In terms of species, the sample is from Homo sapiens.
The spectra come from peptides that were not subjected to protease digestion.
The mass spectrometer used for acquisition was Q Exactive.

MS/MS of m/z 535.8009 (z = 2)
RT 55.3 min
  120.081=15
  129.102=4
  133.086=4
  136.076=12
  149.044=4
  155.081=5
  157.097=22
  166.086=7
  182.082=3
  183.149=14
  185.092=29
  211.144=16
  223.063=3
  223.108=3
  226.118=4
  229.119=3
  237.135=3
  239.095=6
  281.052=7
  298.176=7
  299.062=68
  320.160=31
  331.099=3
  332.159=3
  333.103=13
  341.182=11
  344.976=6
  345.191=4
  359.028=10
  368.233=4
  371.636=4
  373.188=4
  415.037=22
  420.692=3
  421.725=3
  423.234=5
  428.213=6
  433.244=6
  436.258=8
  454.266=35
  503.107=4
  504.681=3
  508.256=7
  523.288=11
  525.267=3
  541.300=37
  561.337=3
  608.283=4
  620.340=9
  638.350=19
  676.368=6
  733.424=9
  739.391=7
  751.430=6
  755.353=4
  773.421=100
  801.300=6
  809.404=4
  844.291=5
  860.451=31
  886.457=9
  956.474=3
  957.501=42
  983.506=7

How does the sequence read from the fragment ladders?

Precursor m/z 535.8009 at 2+ works out to 1069.587 Da neutral mass.

We read the y series from the C-terminus, starting from water plus a proton (19.018):
y1 166.086: +147.068 = F
y2 223.108: +57.022 = G
y3 320.160: +97.052 = P
y4 433.244: +113.084 = L/I
y5 561.337: +128.093 = K
y6 676.368: +115.031 = D
y7 773.421: +97.053 = P
y8 860.451: +87.030 = S
y9 957.501: +97.050 = P
Subtracting the last y ion from MH+: 113.09 = L/I

With a proton (1.007) as the starting point, the b ladder from the N-terminus reads:
b2 211.144: +210.137 = possibly L/I + P (order not shown)
b3 298.176: +87.032 = S
b? 638.350: +340.174 = an open gap
b? 751.430: +113.080 = L/I
From the last b ion up to MH+ less water: 301.15 = an open gap

Match: LPSPDKLPGF, calculated mass 1069.581 Da. The mass differences alone cannot distinguish L from I.

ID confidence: 0.99
Peak annotations:
m/z 120.081: imm. F
m/z 155.081: internal PG
m/z 157.097: internal PS-CO
m/z 166.086: y_1
m/z 183.149: a_2
m/z 185.092: internal PS
m/z 211.144: b_2
m/z 223.108: y_2
m/z 298.176: b_3
m/z 320.160: y_3
m/z 341.182: internal PDK
m/z 421.725: y_8-H2O++
m/z 428.213: internal SPDK
m/z 433.244: y_4
m/z 454.266: internal PDKL
m/z 525.267: internal PSPDK
m/z 561.337: y_5
m/z 620.340: b_6-H2O
m/z 638.350: b_6
m/z 676.368: y_6
m/z 733.424: b_7-H2O
m/z 751.430: b_7
m/z 773.421: y_7
m/z 860.451: y_8
m/z 957.501: y_9